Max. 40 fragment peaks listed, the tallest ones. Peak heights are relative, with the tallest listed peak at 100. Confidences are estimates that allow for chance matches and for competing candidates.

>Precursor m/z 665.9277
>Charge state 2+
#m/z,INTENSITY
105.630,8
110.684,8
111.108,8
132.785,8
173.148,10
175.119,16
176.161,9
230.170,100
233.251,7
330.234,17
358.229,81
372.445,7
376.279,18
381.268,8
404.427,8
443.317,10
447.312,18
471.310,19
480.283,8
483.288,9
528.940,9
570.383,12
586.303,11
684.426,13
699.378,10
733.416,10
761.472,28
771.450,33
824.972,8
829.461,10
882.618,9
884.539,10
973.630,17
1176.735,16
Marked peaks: 230.17 cleaved tag, 330.23 a(1), 358.23 b(1), 376.28 y(1), 443.32 a(2), 447.31 y(2), 471.31 b(2), 570.38 b(3), 684.43 b(4), 761.47 y(5), 771.45 b(5), 884.54 b(6), 973.63 y(7)
Top candidate: (tmt)-QLVNSIAK(tmt)
Confidence: firm
Modifications: a TMT 6/10/11-plex tag on the N-terminus and a TMT 6/10/11-plex tag on K8 | Formula: C54[13C]8H109N13[15N]2O16 | Monoisotopic mass: 1329.8386 Da | Precursor mass error: +1.7 ppm | Share of listed intensity explained: 66% | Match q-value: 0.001 | From protein: Dual specificity mitogen-activated protein kinase kinase 5 (MAP2K5, Q13163) | Position in protein: 307-314 | Organism: Homo sapiens | Peptide ends: one end was not made by the enzyme

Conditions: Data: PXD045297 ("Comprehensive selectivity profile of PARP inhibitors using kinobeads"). The sample was taken from Homo sapiens. Protease used: trypsin.